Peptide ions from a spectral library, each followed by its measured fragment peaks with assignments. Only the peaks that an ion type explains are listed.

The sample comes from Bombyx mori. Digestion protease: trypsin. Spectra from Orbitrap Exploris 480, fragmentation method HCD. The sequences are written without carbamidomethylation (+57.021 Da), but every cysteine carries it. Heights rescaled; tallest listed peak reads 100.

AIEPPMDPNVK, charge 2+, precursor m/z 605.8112
(129.1024, 30) [y1-H2O+]
(130.0867, 12) [y1-NH3+]
(147.1130, 18) [y1+]
(157.1337, 100) [a2+]
(185.1287, 52) [b2+]
(246.1839, 5) [y2+]
(311.1721, 12) [int PNV]
(314.1728, 4) [b3+]
(327.1320, 4) [int DPN]
(344.1280, 16) [int PMD]
(360.2245, 3) [y3+]
(400.7028, 9) [y7++]
(440.2539, 3) [y4-NH3+]
(441.1805, 26) [int PPMD]
(449.2289, 14) [y8++]
(457.2775, 58) [y4+]
(572.3066, 8) [y5+]
(652.2795, 4) [int PPMDPN]
(703.3401, 7) [y6+]
(800.3982, 23) [y7+]
(897.4484, 18) [y8+]
ID confidence: very strong, 99%

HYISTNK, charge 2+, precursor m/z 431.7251
(110.0714, 100) [imm(H)]
(129.1023, 98) [y1-H2O+]
(130.0867, 20) [y1-NH3+]
(136.0760, 14) [imm(Y)]
(147.1129, 42) [y1+]
(244.1319, 7) [y2-NH3+]
(261.1564, 11) [y2+]
(273.1354, 35) [a2+]
(301.1292, 47) [b2+]
(345.1748, 5) [y3-NH3+]
(362.2054, 6) [y3+]
(396.2014, 20) [b3-H2O+]
(414.2090, 22) [b3+]
(449.2360, 11) [y4+]
(562.3174, 12) [y5+]
(725.3847, 11) [y6+]
ID confidence: very strong, 99%

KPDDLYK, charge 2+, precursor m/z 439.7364
(101.1075, 11) [a1+]
(129.1023, 100) [y1-H2O+]
(130.0863, 53) [y1-NH3+]
(136.0758, 90) [imm(Y)]
(147.1129, 59) [y1+]
(226.1547, 9) [b2+]
(292.1679, 5) [y2-H2O+]
(310.1774, 18) [y2+]
(375.6886, 14) [y6++]
(423.2606, 12) [y3+]
(431.2184, 9) [parent-NH3++]
(456.2079, 7) [b4+]
(538.2820, 10) [y4+]
(552.2654, 6) [b5-NH3+]
(569.2938, 9) [b5+]
(653.3141, 15) [y5+]
(732.3605, 9) [b6+]
(750.3671, 81) [y6+]
ID confidence: very strong, 99%

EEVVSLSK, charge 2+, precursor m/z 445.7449
(101.1073, 7) [imm(K)]
(102.0551, 45) [a1+]
(129.1024, 100) [y1-H2O+]
(130.0865, 38) [y1-NH3+]
(147.1131, 65) [y1+]
(216.1350, 15) [y2-H2O+]
(231.0974, 29) [a2+]
(234.1452, 72) [y2+]
(241.0819, 26) [b2-H2O+]
(259.0926, 18) [b2+]
(268.1660, 9) [int VVS-H2O]
(286.1782, 9) [int VVS]
(288.1561, 5) [int SLS]
(340.1505, 16) [b3-H2O+]
(347.2296, 19) [y3+]
(416.2521, 5) [y4-H2O+]
(434.2617, 90) [y4+]
(533.3305, 62) [y5+]
(632.4001, 32) [y6+]
ID confidence: very strong, 99%

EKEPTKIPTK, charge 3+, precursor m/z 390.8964
(129.1023, 100) [y1-H2O+]
(130.0863, 23) [y1-NH3+]
(147.1128, 33) [y1+]
(230.1493, 7) [a2+]
(240.1331, 15) [b2-H2O+]
(248.1602, 17) [y2+]
(258.1451, 5) [b2+]
(327.2021, 15) [y3-H2O+]
(328.1513, 6) [int EPT]
(345.2136, 42) [y3+]
(369.1782, 14) [b3-H2O+]
(384.8921, 3) [parent-H2O+++]
(385.2268, 4) [parent-H2O+++ isotope]
(387.1894, 2) [b3+]
(392.7485, 4) [y7++]
(404.7339, 3) [b7-H2O++]
(440.2867, 5) [y4-H2O+]
(448.2638, 3) [y8-H2O++]
(458.2971, 9) [y4+]
ID confidence: very strong, 99%